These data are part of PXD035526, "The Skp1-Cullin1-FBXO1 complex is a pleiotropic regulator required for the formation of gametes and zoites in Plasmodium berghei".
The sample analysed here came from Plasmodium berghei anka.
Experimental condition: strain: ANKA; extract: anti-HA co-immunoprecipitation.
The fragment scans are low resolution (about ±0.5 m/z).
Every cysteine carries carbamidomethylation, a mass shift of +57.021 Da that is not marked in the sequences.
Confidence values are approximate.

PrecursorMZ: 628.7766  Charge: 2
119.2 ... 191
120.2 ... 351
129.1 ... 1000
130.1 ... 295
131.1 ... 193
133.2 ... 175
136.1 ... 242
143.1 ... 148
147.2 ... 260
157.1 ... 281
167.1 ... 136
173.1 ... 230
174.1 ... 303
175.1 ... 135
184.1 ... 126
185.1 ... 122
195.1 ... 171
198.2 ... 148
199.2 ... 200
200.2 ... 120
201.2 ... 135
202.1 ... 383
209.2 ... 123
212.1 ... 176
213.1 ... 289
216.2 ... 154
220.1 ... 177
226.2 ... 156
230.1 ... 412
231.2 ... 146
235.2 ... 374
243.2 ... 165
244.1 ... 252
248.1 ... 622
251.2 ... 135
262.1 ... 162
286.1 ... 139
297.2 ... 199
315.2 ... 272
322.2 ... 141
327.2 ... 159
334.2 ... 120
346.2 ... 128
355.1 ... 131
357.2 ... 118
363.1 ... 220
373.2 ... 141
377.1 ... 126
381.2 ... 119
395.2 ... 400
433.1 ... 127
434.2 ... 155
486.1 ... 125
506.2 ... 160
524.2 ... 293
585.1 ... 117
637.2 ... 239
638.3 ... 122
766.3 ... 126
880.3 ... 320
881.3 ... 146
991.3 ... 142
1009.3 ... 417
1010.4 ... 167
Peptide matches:
- SCENEIEFTK	99%
Mods: only the fixed ones
Molecular formula: C52H81N13O21S
Calculated mass: 1255.5391 Da
Intensity explained: 38%
Measured neutral mass: 1255.539 Da
Residues the ladder does not order: S1-E3, F8-T9
Peak labels:
mz,ion
120.2,imm. F
129.1,y1-H2O
147.2,y1
220.1,a2
230.1,b2-H2O or y2-H2O
248.1,y2 or b2
377.1,b3
395.2,y3
506.2,y4-H2O
524.2,y4
637.2,y5
638.3,y5 isotope
766.3,y6
880.3,y7
881.3,y7 isotope
1009.3,y8 or b8